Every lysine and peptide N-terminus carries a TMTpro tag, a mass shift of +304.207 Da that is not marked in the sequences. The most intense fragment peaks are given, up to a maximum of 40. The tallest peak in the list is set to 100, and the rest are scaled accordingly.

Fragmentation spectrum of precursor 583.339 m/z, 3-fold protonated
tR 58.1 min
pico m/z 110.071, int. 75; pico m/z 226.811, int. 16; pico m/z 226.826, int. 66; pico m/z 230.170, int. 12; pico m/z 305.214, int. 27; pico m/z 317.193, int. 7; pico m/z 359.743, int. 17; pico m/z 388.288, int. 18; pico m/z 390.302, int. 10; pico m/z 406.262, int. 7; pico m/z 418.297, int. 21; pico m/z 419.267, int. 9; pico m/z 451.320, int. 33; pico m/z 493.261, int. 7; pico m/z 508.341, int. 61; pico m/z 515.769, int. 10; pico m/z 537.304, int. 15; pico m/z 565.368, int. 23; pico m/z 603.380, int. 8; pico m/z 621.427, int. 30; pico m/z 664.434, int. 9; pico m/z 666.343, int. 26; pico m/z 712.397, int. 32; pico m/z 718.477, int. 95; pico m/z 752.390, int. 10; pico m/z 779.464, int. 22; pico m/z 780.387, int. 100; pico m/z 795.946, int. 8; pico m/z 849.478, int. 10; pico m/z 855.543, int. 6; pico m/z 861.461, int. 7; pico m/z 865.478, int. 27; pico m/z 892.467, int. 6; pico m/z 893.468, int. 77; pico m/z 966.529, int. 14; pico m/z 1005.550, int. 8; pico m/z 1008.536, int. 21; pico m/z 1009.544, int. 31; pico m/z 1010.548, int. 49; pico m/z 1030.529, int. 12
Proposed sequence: TMENLHPLGK
Confidence: almost certain, 99%
Formula: C65[13C]14H132N16[15N]4O21S
Theoretical neutral mass: 1746.9948 Da
Explained intensity: 60%
Bonds covered: 9 of 9
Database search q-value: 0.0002
Protein match: Site-specific recombinase (xerD, Q6MIT4)
Precursor neutral mass: 1746.995 Da
Order not fixed by the main ion series: none
Ions assigned:
* 110.07 = imm. H
* 305.21 = intact tag
* 359.74 = y4 2+
* 406.26 = b1
* 451.32 = y1
* 508.34 = y2
* 515.77 = b6 2+
* 537.30 = b2
* 621.43 = y3
* 666.34 = b3
* 718.48 = y4
* 752.39 = a4
* 780.39 = b4
* 855.54 = y5
* 865.48 = a5
* 893.47 = b5
* 1030.53 = b6

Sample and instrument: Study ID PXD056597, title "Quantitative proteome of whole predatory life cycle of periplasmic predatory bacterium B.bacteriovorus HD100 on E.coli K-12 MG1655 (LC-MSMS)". Sampled organism(s): Bdellovibrio bacteriovorus HD100. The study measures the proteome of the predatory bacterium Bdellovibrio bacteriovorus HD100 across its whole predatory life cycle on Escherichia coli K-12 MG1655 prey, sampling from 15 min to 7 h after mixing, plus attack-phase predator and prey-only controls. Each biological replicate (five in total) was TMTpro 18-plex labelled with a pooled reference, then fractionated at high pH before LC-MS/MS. The proteins had been digested by trypsin. The spectra were recorded on Orbitrap Fusion Lumos.